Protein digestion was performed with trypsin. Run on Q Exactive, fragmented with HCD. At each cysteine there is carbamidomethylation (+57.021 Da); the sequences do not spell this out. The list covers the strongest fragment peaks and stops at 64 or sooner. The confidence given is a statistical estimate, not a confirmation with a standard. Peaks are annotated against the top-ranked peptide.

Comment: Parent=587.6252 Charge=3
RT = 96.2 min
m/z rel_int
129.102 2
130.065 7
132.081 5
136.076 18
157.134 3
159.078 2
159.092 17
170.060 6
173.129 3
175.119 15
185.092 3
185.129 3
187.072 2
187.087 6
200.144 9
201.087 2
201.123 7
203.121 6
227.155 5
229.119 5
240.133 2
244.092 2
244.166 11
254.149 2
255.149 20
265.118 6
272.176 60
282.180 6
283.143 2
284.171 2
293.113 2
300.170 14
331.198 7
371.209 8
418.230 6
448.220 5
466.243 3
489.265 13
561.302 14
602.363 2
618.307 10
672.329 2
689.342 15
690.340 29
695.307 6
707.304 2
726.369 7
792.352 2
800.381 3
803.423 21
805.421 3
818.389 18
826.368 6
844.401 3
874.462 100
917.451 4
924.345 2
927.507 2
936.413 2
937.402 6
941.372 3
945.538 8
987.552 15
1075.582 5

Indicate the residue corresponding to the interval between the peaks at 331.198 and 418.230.
Subtraction gives 87.032, which matches the residue mass of serine (S) (87.032).

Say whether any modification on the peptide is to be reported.
None to report.

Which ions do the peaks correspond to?
  129.102 y1-H2O+
  159.078 b2+
  244.166 y2+
  254.149 b3-H2O+
  331.198 y3+
  418.230 y4+
  489.265 y5+
  618.307 y6+
  672.329 y7-NH3+
  689.342 y7+
  800.381 y8-H2O+
  818.389 y8+
  844.401 b9+
  917.451 y9+

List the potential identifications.
ASLGSLEGEVEAEASSPK, confident, 99%
Likely interfering peptide: WIAIESLADR [z=2] - y1+ 175.119, b2+ 300.170, b3+ 371.209, y5+ 561.302, y6+ 690.340, y7+ 803.423, y8+ 874.462, y9+ 987.552